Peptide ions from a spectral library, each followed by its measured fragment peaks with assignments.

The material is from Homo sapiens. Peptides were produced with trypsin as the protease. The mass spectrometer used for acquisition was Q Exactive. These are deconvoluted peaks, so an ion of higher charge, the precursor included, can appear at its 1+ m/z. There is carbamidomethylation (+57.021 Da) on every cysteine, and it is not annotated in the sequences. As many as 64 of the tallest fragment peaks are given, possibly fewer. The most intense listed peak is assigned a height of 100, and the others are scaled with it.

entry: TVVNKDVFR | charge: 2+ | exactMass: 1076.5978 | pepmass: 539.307
| m/z | intensité | attribution |
| :-: | :-: | :-: |
| 877.4863 | 100 | y7 |
| 173.1279 | 98 | a2 |
| 778.4178 | 77 | y6 |
| 201.1227 | 45 | b2 |
| 129.1020 | 30 |  |
| 664.3754 | 28 | y5 |
| 536.2814 | 28 | y4 |
| 421.2553 | 24 | y3 |
| 705.3496 | 20 |  |
| 905.4663 | 18 |  |
| 860.4606 | 18 | y7-NH3 |
| 576.3077 | 15 |  |
| 175.1184 | 15 | y1 |
| 761.3910 | 13 | y6-NH3 |
| 1077.6007 | 11 | p |
| 327.2019 | 9 |  |
| 262.1498 | 8 |  |
| 818.4318 | 8 |  |
| 1060.5540 | 7 |  |
| 101.0711 | 7 |  |
| 789.3876 | 6 |  |
| 489.2769 | 6 |  |
| 457.2426 | 6 | internal VNKD |
| 688.3230 | 6 |  |
| 226.1181 | 5 |  |
| 120.0806 | 5 | imm. F |
| 155.0810 | 5 |  |
| 128.1068 | 5 |  |
| 674.3588 | 4 |  |
| 530.2723 | 4 |  |
| 322.1862 | 4 | y2 |
| 358.1694 | 4 | internal NKD |
| 214.1179 | 4 | internal VN |
| 888.4562 | 4 |  |
| 243.1449 | 4 | internal NK |
| 573.2975 | 4 |  |
| 171.1486 | 4 |  |
| 1033.5635 | 3 |  |
| 376.1917 | 3 |  |
| 158.0918 | 3 | y1-NH3 |
| 816.4229 | 3 |  |
| 305.1613 | 3 | y2-NH3 |
| 569.3016 | 2 |  |
| 488.7822 | 2 | y8²⁺ |
| 300.1900 | 2 | b3 |
| 687.3366 | 2 |  |
| 136.0755 | 2 |  |
| 155.1170 | 2 |  |
| 233.1640 | 2 |  |
| 209.0907 | 2 |  |
| 197.0918 | 2 |  |
| 199.1801 | 2 |  |
| 976.5556 | 2 | y8 |
| 987.5272 | 2 |  |
| 169.0966 | 2 |  |
| 556.3062 | 2 |  |
| 112.0868 | 2 | imm. R-NH3 |
| 744.3705 | 2 |  |
| 325.1861 | 2 |  |
| 198.1230 | 2 |  |
| 519.2547 | 2 | y4-NH3 |
| 474.2293 | 2 |  |
| 297.1906 | 2 |  |
| 309.1914 | 2 |  |
Conf.: 0.99